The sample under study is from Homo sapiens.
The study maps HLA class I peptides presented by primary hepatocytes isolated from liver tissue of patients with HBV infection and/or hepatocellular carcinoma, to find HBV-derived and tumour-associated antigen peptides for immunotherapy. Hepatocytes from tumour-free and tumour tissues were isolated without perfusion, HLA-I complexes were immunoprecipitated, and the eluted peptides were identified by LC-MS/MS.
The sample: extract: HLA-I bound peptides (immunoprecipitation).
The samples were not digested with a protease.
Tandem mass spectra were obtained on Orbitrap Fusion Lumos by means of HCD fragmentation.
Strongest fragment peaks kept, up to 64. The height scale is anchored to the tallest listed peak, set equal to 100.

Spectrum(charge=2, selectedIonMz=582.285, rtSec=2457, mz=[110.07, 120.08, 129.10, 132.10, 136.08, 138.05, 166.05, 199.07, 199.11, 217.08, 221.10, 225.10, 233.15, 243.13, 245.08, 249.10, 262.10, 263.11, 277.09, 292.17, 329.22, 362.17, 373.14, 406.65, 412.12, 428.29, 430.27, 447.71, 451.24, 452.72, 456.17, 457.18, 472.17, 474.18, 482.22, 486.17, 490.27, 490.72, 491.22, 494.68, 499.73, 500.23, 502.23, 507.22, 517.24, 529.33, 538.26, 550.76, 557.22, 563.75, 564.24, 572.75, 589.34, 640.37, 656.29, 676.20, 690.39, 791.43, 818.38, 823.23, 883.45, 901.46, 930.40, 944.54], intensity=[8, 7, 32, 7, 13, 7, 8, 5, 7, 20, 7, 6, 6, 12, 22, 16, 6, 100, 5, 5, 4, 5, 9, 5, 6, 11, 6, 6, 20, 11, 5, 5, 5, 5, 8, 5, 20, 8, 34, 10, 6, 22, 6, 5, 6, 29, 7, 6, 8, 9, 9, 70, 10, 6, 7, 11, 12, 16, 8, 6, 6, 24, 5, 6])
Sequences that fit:
#1 DEQTTVKVPM(ox): 0.99
Mods: oxidation on M10
Molecular formula: C48H82N12O19S
Bond coverage: 8 of 9
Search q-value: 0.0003
Source protein: Alpha-1-antiproteinase (SERPINA1, P34955)
Precursor neutral mass: 1162.555 Da
Order not shown by the fragments: D1-E2
Annotated peaks: 166.05: y1, 199.11: y2-CH4SO, 217.08: a2, 245.08: b2, 263.11: y2, 329.22: internal-TVK, 362.17: y3, 373.14: b3, 428.29: internal-TVKV, 430.27: internal-TTVK, 451.24: y8-H2O++, 456.17: b4-H2O, 474.18: b4, 490.27: y4, 557.22: b5-H2O, 589.34: y5, 656.29: b6-H2O, 690.39: y6, 791.43: y7, 883.45: b8-H2O, 901.46: b8